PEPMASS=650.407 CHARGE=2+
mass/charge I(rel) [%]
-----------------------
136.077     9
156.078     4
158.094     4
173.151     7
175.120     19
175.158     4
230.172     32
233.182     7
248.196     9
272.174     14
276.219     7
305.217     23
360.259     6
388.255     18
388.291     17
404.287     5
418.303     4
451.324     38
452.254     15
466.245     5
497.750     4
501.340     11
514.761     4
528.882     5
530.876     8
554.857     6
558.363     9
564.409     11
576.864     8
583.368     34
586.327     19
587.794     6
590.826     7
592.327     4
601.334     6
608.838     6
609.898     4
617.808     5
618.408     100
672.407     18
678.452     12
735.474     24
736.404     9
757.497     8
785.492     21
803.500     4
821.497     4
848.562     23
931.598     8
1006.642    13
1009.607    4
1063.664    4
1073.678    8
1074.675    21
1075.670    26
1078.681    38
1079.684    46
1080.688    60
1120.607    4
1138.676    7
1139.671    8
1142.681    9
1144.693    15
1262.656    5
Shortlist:
* [TMTpro]-M[Oxidation]LGGGLK[TMTpro]	tentative, 45%
* [TMTpro]-M[Oxidation]LGGLGK[TMTpro]	doubtful, 30%
* something unlisted	doubtful, 25%
The order of two neighbouring residues is in doubt.
Observed mass: 1298.799 Da
Assignments for the leading candidate: intact tag 305.217, y1 451.324, b1 452.254, b2-CH4SO 501.340, b3-CH4SO 558.363, y2 564.409, precursor-CH4SO^2+ 618.408, b5-CH4SO 672.407, y4 678.452, y5 735.474, b5 736.404, b6-CH4SO 785.492, y6 848.562

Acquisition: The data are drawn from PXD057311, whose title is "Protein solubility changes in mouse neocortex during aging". This one is from Mus musculus. Sample conditions: run type: fraction series; material: neocortex; fraction: basic pH fraction 30. For digestion, trypsin was used. The peptide ions were fragmented by HCD; the mass spectrometer was Orbitrap Exploris 480.